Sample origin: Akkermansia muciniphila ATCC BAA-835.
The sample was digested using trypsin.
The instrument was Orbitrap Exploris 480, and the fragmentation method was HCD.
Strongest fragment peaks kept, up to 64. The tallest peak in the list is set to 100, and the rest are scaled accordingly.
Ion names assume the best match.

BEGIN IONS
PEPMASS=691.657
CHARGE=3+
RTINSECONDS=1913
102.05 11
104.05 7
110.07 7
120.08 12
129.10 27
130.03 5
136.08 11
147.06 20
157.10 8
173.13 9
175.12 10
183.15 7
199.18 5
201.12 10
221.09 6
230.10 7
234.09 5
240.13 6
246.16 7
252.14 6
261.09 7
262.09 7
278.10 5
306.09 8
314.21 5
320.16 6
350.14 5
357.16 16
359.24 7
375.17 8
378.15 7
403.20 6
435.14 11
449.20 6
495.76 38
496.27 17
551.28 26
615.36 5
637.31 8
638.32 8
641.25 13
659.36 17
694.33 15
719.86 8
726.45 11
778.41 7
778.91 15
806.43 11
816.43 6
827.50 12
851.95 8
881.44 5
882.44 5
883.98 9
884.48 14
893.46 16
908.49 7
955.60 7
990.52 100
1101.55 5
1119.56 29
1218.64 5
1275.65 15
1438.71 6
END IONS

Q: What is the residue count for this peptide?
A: It contains 17 residues.

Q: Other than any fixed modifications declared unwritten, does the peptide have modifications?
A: Yes, report propionamide on C3.

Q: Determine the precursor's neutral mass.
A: 2071.949 Da, found by subtracting 1.00728 from the m/z and multiplying the difference by 3.

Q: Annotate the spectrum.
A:
102.05  immonium E
104.05  immonium M
110.07  immonium H
120.08  immonium F
129.10  internal GV-CO
136.08  immonium Y
157.10  internal GV
173.13  a2
175.12  y1
201.12  b2
221.09  internal YG
234.09  internal SC(pam)-CO
246.16  y2
261.09  internal ME
262.09  internal SC(pam)
278.10  internal C(pam)M-CO
306.09  internal C(pam)M
320.16  internal YGV
350.14  internal EYG
357.16  b3-H2O
359.24  y3
375.17  b3
435.14  internal C(pam)ME
449.20  internal EYGV
495.76  y8^2
551.28  y9-H2O^2
638.32  y11^2
659.36  y5
719.86  y12^2
806.43  y6
893.46  y7
990.52  y8
1101.55  y9-H2O
1119.56  y9
1218.64  y10
1275.65  y11
1438.71  y12

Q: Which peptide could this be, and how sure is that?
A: {"LSC(pam)MEYGVEPSFYHLAR": "90%"}

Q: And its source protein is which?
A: Glycosyl transferase group 1 (Amuc_0638, B2UPJ8), residues 186 to 202.

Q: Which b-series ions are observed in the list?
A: b2 and b3.

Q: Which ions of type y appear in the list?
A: y1, y2, y3, y5, y6, y7, y8, y9, y10, y11 and y12.

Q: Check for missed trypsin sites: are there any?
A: Zero missed sites.